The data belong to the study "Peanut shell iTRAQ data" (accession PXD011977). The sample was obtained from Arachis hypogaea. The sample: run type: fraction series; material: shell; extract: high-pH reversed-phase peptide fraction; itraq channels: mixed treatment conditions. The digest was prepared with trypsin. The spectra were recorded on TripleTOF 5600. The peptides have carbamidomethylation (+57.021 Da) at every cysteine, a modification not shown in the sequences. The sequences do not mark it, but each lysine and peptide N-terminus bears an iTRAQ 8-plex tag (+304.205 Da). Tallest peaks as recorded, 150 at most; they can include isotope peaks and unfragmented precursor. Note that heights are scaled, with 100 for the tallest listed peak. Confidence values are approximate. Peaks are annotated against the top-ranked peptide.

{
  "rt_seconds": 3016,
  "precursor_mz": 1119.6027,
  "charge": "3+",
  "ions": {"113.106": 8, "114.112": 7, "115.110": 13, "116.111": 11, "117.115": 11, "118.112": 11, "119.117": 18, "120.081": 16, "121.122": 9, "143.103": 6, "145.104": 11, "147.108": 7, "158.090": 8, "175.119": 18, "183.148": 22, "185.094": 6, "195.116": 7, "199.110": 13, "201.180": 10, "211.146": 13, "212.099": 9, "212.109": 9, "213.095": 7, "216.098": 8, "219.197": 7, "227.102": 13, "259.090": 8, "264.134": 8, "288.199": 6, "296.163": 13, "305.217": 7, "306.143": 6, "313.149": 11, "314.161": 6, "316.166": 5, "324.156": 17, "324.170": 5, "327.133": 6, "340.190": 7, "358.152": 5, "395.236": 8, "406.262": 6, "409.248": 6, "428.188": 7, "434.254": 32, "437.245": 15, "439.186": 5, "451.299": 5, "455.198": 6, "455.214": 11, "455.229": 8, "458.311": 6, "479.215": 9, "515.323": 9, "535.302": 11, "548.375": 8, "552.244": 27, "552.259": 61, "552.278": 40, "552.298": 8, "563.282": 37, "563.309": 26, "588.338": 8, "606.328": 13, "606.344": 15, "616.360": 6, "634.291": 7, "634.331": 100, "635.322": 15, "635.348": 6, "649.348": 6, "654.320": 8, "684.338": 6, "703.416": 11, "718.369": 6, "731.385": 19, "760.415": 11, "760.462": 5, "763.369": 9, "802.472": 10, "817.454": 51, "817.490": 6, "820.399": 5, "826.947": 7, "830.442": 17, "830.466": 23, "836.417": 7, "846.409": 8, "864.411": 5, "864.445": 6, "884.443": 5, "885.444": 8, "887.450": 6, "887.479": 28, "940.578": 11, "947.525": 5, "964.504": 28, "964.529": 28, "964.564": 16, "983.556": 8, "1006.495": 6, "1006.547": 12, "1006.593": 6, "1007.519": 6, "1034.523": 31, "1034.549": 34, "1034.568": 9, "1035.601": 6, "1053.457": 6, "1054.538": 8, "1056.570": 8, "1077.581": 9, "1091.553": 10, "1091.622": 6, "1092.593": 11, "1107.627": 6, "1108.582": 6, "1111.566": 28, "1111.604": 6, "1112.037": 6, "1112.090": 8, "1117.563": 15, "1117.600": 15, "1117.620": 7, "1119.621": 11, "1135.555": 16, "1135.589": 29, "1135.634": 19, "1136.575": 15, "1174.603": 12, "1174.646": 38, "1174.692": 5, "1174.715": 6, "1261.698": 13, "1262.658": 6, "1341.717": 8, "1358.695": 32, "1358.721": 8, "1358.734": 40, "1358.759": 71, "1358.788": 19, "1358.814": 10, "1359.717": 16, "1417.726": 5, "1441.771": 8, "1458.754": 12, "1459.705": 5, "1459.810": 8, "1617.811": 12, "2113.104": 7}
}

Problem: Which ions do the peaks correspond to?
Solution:
175.12,y1 +R
288.20,y2 +L
458.31,y4 +GL
515.32,y5 +G
703.42,y7 +ST
817.45,y9 +GG
964.53,y10 +F
1174.65,y12 +PI
1261.70,y13 +S
1358.73,y14 +P
1459.81,y15 +T
1111.57,y22(2+)
434.25,b1 +E
563.31,b2 +E
634.33,b3 +A
731.39,b4 +P
830.47,b5 +V
887.48,b6 +G
1034.55,b7 +F
1135.59,b8 +T
1458.75,b11 +PPE
158.09,y1-NH3
1341.72,y14-NH3
1441.77,y15-H2O
826.95,y17-H2O(2+)
884.44,y18-H2O(2+)
1054.54,y21-NH3(2+)
1117.60,b8-H2O
406.26,a1
535.30,a2
606.34,a3
1006.55,a7
216.10,internal-TGG
296.16,internal-TPP
306.14,internal-GFT
313.15,internal-PNT
324.16,internal-PPE
327.13,internal-DPN
340.19,internal-PEL
455.21,internal-PELD
113.11,tag reporter
114.11,tag reporter
115.11,tag reporter
116.11,tag reporter
117.12,tag reporter
118.11,tag reporter
119.12,tag reporter
121.12,tag reporter

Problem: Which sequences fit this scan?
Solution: EEAPVGFTPPELDPNTPSPIFGGSTGGLLR
Confidence: 0.99

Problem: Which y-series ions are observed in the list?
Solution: y1, y2, y4, y5, y7, y9, y10, y12, y13, y14, y15 and y22.

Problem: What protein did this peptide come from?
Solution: Photosystem I reaction center subunit II, chloroplastic (Ahy_B09g095808, A0A444XGJ6), residues 63 to 92 (not unique: other genes encoding it, 3).